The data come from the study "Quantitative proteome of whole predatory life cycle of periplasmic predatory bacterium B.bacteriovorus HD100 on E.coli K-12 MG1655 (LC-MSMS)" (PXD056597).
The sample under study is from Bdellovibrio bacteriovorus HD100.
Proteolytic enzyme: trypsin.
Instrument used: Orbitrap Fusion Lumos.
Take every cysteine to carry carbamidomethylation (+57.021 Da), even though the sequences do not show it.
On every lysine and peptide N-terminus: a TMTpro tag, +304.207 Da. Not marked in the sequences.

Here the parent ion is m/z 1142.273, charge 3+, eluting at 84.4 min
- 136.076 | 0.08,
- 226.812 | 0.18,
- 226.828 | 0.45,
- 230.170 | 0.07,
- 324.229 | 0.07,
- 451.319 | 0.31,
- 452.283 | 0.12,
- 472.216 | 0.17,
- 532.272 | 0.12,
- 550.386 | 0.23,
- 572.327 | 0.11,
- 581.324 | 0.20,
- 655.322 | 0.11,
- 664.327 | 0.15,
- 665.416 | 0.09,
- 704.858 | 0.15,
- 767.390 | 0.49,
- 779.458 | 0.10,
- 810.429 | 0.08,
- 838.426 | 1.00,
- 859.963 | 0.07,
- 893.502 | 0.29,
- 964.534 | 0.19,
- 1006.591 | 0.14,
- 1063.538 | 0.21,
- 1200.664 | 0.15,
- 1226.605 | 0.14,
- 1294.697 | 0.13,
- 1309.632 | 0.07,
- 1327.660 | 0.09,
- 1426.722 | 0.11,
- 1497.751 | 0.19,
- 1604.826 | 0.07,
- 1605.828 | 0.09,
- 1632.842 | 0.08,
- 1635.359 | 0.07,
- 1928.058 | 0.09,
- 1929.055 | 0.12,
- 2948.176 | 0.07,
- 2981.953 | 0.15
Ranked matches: {"FEGEAPAGYTVAPILFEQGHLNNDVK": 0.99}
Monoisotopic mass: 3423.7960 Da | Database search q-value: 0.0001 | Protein match: Trypsin (Bd0629, Q6MQ55) | Position in protein: 130-155 | Taxon: Bdellovibrio bacteriovorus | Measured neutral mass: 3423.797 Da
Annotation: 136.08: imm(Y) | 324.23: int PIL | 451.32: y1 | 452.28: b1 | 550.39: y2 | 572.33: y7(2+) | 581.32: b2 | 665.42: y3 | 767.39: b4 | 779.46: y4 | 810.43: a5 | 838.43: b5 | 893.50: y5 | 964.53: y14(2+) | 1006.59: y6 | 1063.54: b8 | 1200.66: y8 | 1226.61: b9 | 1309.63: b10-18 | 1327.66: b10 | 1426.72: b11 | 1497.75: b12 | 1604.83: y11 | 1605.83: y11 isotope | 1928.06: y14 | 1929.06: y14 isotope